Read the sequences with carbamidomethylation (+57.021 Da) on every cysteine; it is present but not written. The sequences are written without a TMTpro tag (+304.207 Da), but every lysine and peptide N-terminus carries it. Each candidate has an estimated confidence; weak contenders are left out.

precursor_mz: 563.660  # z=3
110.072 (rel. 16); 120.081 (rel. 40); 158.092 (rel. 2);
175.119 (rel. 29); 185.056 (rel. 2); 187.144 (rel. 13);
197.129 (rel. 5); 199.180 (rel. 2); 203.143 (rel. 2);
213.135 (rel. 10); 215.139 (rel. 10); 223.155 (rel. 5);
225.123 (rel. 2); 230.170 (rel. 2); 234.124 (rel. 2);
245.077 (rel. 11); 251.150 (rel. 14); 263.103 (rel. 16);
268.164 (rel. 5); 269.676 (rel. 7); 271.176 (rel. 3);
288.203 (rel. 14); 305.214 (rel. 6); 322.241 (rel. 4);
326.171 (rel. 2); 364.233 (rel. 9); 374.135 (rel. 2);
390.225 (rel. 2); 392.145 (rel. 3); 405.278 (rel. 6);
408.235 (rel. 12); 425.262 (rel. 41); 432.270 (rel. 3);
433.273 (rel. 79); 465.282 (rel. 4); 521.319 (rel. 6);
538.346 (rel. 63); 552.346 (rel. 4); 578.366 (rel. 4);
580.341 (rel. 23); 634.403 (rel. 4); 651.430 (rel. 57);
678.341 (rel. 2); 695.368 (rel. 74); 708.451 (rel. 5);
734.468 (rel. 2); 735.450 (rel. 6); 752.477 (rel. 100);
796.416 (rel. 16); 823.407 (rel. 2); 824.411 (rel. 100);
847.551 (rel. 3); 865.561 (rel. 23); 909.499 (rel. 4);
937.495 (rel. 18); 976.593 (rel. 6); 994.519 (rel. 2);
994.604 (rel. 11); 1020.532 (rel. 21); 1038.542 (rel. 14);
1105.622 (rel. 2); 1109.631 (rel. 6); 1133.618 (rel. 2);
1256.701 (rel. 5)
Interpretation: QFDELTLLHLR [almost certain, 99%]
Mods: only the fixed ones
Elemental formula: C71[13C]7H126N18[15N]2O21
Monoisotopic mass: 1687.9582 Da
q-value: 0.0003
Source protein: Heat shock protein 75 kDa, mitochondrial isoform X2 (TRAP1, A0A9F2RC40)
Order not fixed by the main ion series: none
Matched peaks: b4 = 824.41, y6 = 752.48, b1 = 433.27, b3 = 695.37, y4 = 538.35, y5 = 651.43, y3 = 425.26, Imm-F = 120.08, y1 = 175.12, b2 = 580.34, y7 = 865.56, b6-H2O = 1020.53, b5 = 937.50, a4 = 796.42, internal FD = 263.10, Imm-H = 110.07, y2 = 288.20, internal LH = 251.15, b6 = 1038.54, internal LT-CO = 187.14, y3-NH3 = 408.24, internal DE = 245.08, y8 = 994.60, internal LT = 215.14, y3²⁺ = 213.14, internal LLH = 364.23, y4²⁺ = 269.68, a1 = 405.28, y9 = 1109.63, y6-NH3 = 735.45, y8-H2O = 976.59, whole tag = 305.21, y4-NH3 = 521.32, internal LH-CO = 223.16, internal LT-H2O = 197.13, y10 = 1256.70, y5-NH3 = 634.40, a2 = 552.35, internal TLLH = 465.28, a5 = 909.50, internal FDE = 392.15, y2-NH3 = 271.18, y7-H2O = 847.55, b3-NH3 = 678.34, y1-NH3 = 158.09, y6-H2O = 734.47, internal FDE-H2O = 374.14, b7-H2O = 1133.62

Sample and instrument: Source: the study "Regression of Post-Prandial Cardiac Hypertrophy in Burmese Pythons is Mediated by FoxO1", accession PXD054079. Material from Python bivittatus was analysed. Recorded for this sample: material: heart ventricle tissue; mixed: pooled feeding timepoints (TMT multiplex). Proteins were subjected to digestion with trypsin. Run on Q Exactive HF-X. Fragments with a clear isotope pattern were recalculated as singly charged ions.